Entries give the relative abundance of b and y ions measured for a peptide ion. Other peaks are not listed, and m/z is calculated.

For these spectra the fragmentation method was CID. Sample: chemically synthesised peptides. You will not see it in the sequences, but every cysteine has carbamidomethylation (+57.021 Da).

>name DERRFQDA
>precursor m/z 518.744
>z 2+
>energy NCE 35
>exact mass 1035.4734
m/e        height     ion
--------------------------------
352.677    50         b5²⁺
396.709    330        y6²⁺
416.707    170        b6²⁺
461.230    1000       y7²⁺
474.220    440        b7²⁺

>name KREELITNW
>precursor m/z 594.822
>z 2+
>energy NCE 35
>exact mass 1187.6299
m/e        height     ion
--------------------------------
205.097    100        y1
285.203    100        b2
319.140    230        y2
328.690    20         b5²⁺
385.232    70         b6²⁺
414.246    50         b3
420.188    210        y3
435.756    100        b7²⁺
492.777    830        b8²⁺
530.775    40         y8²⁺
533.272    70         y4
543.289    110        b4
646.356    30         y5
656.373    210        b5
769.457    1000       b6
775.398    20         y6
870.504    320        b7
904.441    10         y7
984.547    160        b8
1060.542   50         y8

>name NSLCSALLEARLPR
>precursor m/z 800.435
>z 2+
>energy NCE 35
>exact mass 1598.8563
m/e        height     ion
--------------------------------
272.172    170        y2
315.166    120        b3
385.256    210        y3
475.197    50         b4
484.306    40         y8²⁺
519.825    50         y9²⁺
541.357    70         y4
563.341    120        y10²⁺
608.311    30         b11²⁺
612.394    1000       y5
633.266    60         b6
643.356    120        y11²⁺
664.853    60         b12²⁺
699.898    160        y12²⁺
713.380    30         b13²⁺
741.437    170        y6
743.414    80         y13²⁺
746.350    130        b7
854.521    140        y7
859.434    70         b8
967.605    70         y8
988.477    80         b9
1038.642   40         y9
1059.514   20         b10
1125.674   130        y10
1215.615   270        b11
1285.704   70         y11
1328.699   250        b12
1398.789   20         y12
1425.752   120        b13

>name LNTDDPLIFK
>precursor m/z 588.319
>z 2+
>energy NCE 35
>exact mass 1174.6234
m/e        height     ion
--------------------------------
228.134    292        b2
294.181    292        y2
329.182    83         b3
407.265    83         y3
444.209    83         b4
531.777    83         y9²⁺
559.236    167        b5
617.402    417        y5
732.429    208        y6
847.456    333        y7
882.457    208        b8
948.504    1000       y8
1029.525   42         b9
1062.547   83         y9

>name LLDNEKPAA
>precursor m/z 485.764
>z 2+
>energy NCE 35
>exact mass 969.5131
m/e        height     ion
--------------------------------
227.175    300        b2
258.145    140        y3
342.202    100        b3
372.680    20         y7²⁺
386.240    120        y4
405.721    40         b7²⁺
429.222    60         y8²⁺
441.240    170        b8²⁺
456.245    50         b4
515.282    70         y5
585.288    110        b5
629.325    150        y6
713.383    80         b6
744.352    1000       y7
857.436    40         y8
881.473    20         b8

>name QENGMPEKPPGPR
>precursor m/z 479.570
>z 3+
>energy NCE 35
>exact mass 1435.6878
m/e        height     ion
--------------------------------
262.153    85         y5²⁺
326.200    43         y6²⁺
426.246    64         y4
439.248    1000       y8²⁺
504.768    21         y9²⁺
523.299    85         y5
533.279    85         y10²⁺
590.301    64         y11²⁺

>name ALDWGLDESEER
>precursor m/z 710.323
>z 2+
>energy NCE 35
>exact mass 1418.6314
m/e        height     ion
--------------------------------
300.155    120        b3
304.162    70         y2
433.204    80         y3
486.235    130        b4
520.236    200        y4
543.256    140        b5
560.749    270        y9²⁺
618.262    410        y10²⁺
649.279    180        y5
656.340    290        b6
674.804    50         y11²⁺
764.306    670        y6
771.367    110        b7
877.390    280        y7
900.410    120        b8
934.411    1000       y8
987.442    60         b9
1116.484   50         b10
1120.491   310        y9
1235.517   270        y10
1245.527   50         b11

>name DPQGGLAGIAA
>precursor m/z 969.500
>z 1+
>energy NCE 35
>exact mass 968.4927
m/e        height     ion
--------------------------------
568.273    60         b6
629.362    10         y8
639.310    160        b7
696.331    120        b8
757.420    30         y9
809.415    1000       b9
854.473    20         y10
880.452    640        b10

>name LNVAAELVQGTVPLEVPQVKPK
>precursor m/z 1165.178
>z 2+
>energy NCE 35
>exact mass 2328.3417
m/e        height     ion
--------------------------------
372.261    30         y3
471.329    10         y4
598.320    50         b6
599.388    20         y5
696.440    400        y6
711.404    80         b7
795.509    150        y7
810.472    140        b8
866.522    20         y16²⁺
924.551    60         y8
931.043    10         y17²⁺
938.531    80         b9
966.562    40         y18²⁺
995.552    50         b10
1002.080   20         y19²⁺
1037.635   20         y9
1043.599   10         b20²⁺
1051.615   40         y20²⁺
1096.600   50         b11
1134.688   1000       y10
1195.668   40         b12
1233.757   150        y11
1334.804   110        y12
1391.826   400        y13
1519.884   180        y14
1534.848   10         b15
1618.953   130        y15
1633.916   40         b16
1732.037   40         y16
1861.079   20         y17
1958.096   20         b19